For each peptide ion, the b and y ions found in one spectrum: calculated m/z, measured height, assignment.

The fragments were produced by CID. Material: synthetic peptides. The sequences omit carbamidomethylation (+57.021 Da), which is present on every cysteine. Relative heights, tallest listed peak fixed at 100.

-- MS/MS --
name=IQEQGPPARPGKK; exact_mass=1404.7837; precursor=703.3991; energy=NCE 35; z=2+
MZ  I(rel)  Ion
242.150  24  b2
275.208  2  y2
371.193  18  b3
377.240  1  y7++
425.767  10  y8++
429.282  43  y4
454.277  5  y9++
499.251  14  b4
518.307  17  y10++
537.788  1  b10++
556.273  23  b5
566.299  2  b11++
582.828  45  y11++
585.383  22  y5
630.346  46  b12++
646.857  20  y12++
653.325  5  b6
656.420  12  y6
753.473  13  y7
821.415  10  b8
850.526  100  y8
907.547  100  y9
977.516  78  b9
1035.606  34  y10
1131.591  5  b11
1164.648  39  y11
1259.686  23  b12

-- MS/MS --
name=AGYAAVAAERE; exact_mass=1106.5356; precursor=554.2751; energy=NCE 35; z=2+
MZ  I(rel)  Ion
292.129  10  b3
304.162  13  y2
363.166  13  b4
373.196  1  y7++
408.714  1  y8++
433.204  29  y3
434.203  38  b5
480.749  77  b10++
490.246  18  y9++
504.241  71  y4
518.757  15  y10++
533.272  79  b6
575.278  100  y5
604.309  48  b7
674.347  54  y6
675.346  41  b8
745.384  34  y7
804.389  12  b9
816.421  10  y8
960.490  23  b10
979.484  8  y9

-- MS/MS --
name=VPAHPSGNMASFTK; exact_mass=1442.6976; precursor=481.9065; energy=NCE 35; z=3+
MZ  I(rel)  Ion
197.128  2  b2
248.160  3  y2
277.153  2  y5++
295.158  1  b6++
342.673  2  y6++
380.690  3  b8++
395.229  3  y3
399.694  2  y7++
405.224  9  b4
446.211  8  b9++
471.721  1  y9++
520.247  22  y10++
553.298  22  y5
589.309  2  b6
624.296  17  y12++
646.331  1  b7
649.303  3  b13++
672.822  100  y13++
684.339  5  y6
760.374  4  b8
855.403  2  y8
891.414  1  b9
1039.488  5  y10

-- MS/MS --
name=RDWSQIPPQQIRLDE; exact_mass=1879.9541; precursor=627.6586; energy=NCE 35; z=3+
MZ  I(rel)  Ion
263.087  5  y2
337.156  2  b5++
376.171  2  y3
387.211  3  y6++
393.698  12  b6++
442.225  6  b7++
451.241  2  y7++
458.215  2  b3
490.751  3  b8++
499.767  2  y8++
532.273  7  y4
545.247  6  b4
548.293  100  y9++
554.780  28  b9++
604.835  17  y10++
618.810  11  b10++
645.357  8  y5
668.865  2  y11++
673.305  26  b5
675.352  16  b11++
712.381  2  y12++
753.402  8  b12++
773.415  10  y6
786.389  67  b6
809.944  9  b13++
862.934  2  y14++
867.458  26  b14++
980.495  2  b8
998.527  6  y8
1095.579  20  y9
1108.553  4  b9

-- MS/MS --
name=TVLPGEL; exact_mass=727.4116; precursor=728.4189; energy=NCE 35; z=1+
MZ  I(rel)  Ion
318.166  1  y3
415.219  100  y4
528.303  22  y5
597.324  13  b6

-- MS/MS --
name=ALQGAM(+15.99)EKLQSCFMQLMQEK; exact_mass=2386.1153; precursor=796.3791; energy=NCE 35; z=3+
MZ  I(rel)  Ion
268.131  2  y4++
276.155  4  y2
313.187  4  b3
370.208  4  b4
404.214  17  y3
423.213  4  b8++
441.246  9  b5
454.222  4  y7++
479.755  7  b9++
527.757  4  y8++
535.254  33  y4
543.784  30  b10++
587.300  9  b11++
588.281  9  b6
607.772  11  y9++
648.339  24  y5
651.288  20  y10++
667.316  26  b12++
715.317  11  y11++
717.324  15  b7
740.850  33  b13++
771.859  41  y12++
776.397  37  y6
806.370  2  b14++
835.907  2  y13++
845.419  13  b8
870.399  20  b15++
900.428  13  y14++
907.438  26  y7
926.941  65  b16++
958.503  11  b9
973.946  22  y15++
992.462  39  b17++
1009.464  20  y16++
1037.975  100  y17++
1054.506  15  y8
1056.491  37  b18++
1086.561  15  b10
1102.004  30  y18++
1121.012  35  b19++
1158.546  2  y19++
1173.593  7  b11
1214.537  11  y9
1301.569  9  y10

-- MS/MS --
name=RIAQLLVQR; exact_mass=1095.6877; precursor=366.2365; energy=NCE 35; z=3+
MZ  I(rel)  Ion
175.119  2  y1
201.627  10  y3++
235.148  15  b4++
258.169  21  y4++
291.690  24  b5++
303.178  17  y2
314.711  7  y5++
341.230  2  b3
348.232  76  b6++
397.766  13  b7++
402.246  100  y3
461.795  4  b8++
469.288  25  b4
515.330  25  y4
582.372  54  b5
628.414  4  y5
695.456  6  b6

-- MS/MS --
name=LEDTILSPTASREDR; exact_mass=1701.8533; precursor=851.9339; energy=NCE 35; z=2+
MZ  I(rel)  Ion
290.146  9  y2
358.161  4  b3
419.188  4  y3
459.209  8  b4
466.233  7  y8++
509.749  9  y9++
566.291  7  y10++
572.293  6  b5
575.290  1  y4
622.833  18  y11++
642.843  1  b12++
662.322  2  y5
673.357  100  y12++
685.377  6  b6
707.365  1  b13++
730.871  84  y13++
733.359  2  y6
764.878  2  b14++
772.409  4  b7
795.392  5  y14++
834.406  72  y7
931.459  8  y8
1018.491  9  y9
1131.575  6  y10
1284.679  2  b12
1413.722  14  b13
1528.749  54  b14

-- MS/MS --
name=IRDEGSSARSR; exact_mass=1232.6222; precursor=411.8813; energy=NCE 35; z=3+
MZ  I(rel)  Ion
131.579  1  y2++
175.119  14  y1
209.630  3  y3++
245.148  12  y4++
257.635  5  b4++
262.151  14  y2
270.192  14  b2
286.145  4  b5++
288.664  14  y5++
329.661  2  b6++
332.180  5  y6++
360.691  100  y7++
373.177  8  b7++
385.219  47  b3
418.252  1  y3
425.212  69  y8++
482.726  92  y9++
486.746  23  b9++
489.289  8  y4
514.262  32  b4
530.263  23  b10++
571.283  15  b5
576.321  2  y5
658.315  10  b6
745.348  3  b7
816.385  4  b8

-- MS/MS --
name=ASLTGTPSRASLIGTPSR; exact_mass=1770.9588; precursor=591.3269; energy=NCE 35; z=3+
MZ  I(rel)  Ion
315.682  2  y6++
359.204  11  y3
373.208  13  b4
430.230  4  b5
436.235  4  b9++
460.251  22  y4
471.754  4  b10++
515.270  11  b11++
517.273  100  y5
529.309  7  y10++
531.277  11  b6
571.812  56  b12++
572.825  56  y11++
621.352  49  y12++
628.330  100  b7
630.357  31  y6
656.865  13  b14++
671.875  16  y13++
700.386  53  y14++
707.388  16  b15++
715.362  4  b8
743.441  7  y7
750.910  49  y15++
755.915  2  b16++
799.431  7  b17++
807.452  13  y16++
830.473  2  y8
850.968  2  y17++
901.510  4  y9
1029.532  4  b11
1142.616  9  b12

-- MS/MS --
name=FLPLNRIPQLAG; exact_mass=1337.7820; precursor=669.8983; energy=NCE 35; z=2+
MZ  I(rel)  Ion
260.160  1  y3
261.160  4  b2
358.213  1  b3
471.297  1  b4
476.292  1  b8++
485.272  53  y5
539.822  97  y10++
540.322  54  b9++
585.340  3  b5
596.864  44  b10++
598.356  10  y6
632.382  100  b11++
741.441  5  b6
754.457  2  y7
854.525  78  b7
868.500  6  y8
981.584  1  y9
1078.637  15  y10
1079.636  11  b9

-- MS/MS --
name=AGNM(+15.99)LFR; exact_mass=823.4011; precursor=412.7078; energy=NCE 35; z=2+
MZ  I(rel)  Ion
129.066  10  b2
175.119  55  y1
243.109  9  b3
291.657  2  y4++
322.187  76  y2
348.679  100  y5++
377.189  50  y6++
390.144  27  b4
435.271  42  y3
503.228  18  b5
582.307  20  y4
650.297  19  b6
696.350  16  y5
753.371  6  y6

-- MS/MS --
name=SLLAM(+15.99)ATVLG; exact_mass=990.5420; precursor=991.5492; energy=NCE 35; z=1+
MZ  I(rel)  Ion
532.280  2  b5
603.317  8  b6
607.312  2  y6
678.349  2  y7
704.365  8  b7
791.433  3  y8
803.433  62  b8
916.517  100  b9

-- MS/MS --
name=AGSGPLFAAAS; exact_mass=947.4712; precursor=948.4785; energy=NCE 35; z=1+
MZ  I(rel)  Ion
466.230  2  y5
483.256  4  b6
630.325  14  b7
676.366  8  y7
701.362  22  b8
733.388  9  y8
772.399  38  b9
820.420  6  y9
843.436  100  b10
877.441  4  y10